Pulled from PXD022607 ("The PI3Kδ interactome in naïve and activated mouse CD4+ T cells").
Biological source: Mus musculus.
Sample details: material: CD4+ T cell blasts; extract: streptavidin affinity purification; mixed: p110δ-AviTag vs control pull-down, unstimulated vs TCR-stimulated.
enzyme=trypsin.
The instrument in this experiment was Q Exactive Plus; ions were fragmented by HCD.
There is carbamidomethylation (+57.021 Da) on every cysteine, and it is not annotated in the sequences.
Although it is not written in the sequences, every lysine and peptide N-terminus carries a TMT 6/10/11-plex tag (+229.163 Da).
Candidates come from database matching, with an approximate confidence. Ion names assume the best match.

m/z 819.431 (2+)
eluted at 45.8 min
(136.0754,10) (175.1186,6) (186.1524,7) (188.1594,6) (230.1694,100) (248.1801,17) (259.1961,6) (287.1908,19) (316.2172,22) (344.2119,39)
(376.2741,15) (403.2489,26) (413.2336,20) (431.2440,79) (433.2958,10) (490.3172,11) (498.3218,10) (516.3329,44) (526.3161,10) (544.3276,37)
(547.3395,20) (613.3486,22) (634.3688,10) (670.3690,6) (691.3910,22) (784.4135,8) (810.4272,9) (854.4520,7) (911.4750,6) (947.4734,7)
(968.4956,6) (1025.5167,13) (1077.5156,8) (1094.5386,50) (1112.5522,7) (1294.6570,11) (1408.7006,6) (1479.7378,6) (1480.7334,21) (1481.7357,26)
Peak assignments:
y1 +K	376.2741
y2 +G	433.2958
y3 +G	490.3172
y4 +G	547.3395
y5 +S	634.3688
y6 +G	691.3910
y7 +Y	854.4520
y8 +G	911.4750
y9 +G	968.4956
y10 +G	1025.5167
y11 +S(-18.01)	1094.5386
y13 +SI	1294.6570
b1 +G	287.1908
b2 +G	344.2119
b3 +S	431.2440
b4 +I	544.3276
b5 +S(-18.01)	613.3486
b6 +G	670.3690
b8 +GG	784.4135
b9 +Y	947.4734
y11-NH3	1077.5156
b3-H2O	413.2336
b4-H2O	526.3161
a1	259.1961
a2	316.2172
a3	403.2489
a4	516.3329
precursor-H2O 2+	810.4272
imm Y	136.0754
whole tag	230.1694
Peptide matches:
1) GGSIS(-18.01)GGGYGSGGGK (confidence 90%)
Chemical formula: C64[13C]8H114N18[15N]2O23 | Monoisotopic mass: 1636.8575 Da | Bonds covered: 14 of 14 | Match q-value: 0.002 | Protein match: Keratin, type II cytoskeletal 2 epidermal (KRT2, P35908) | Observed mass: 1636.847 Da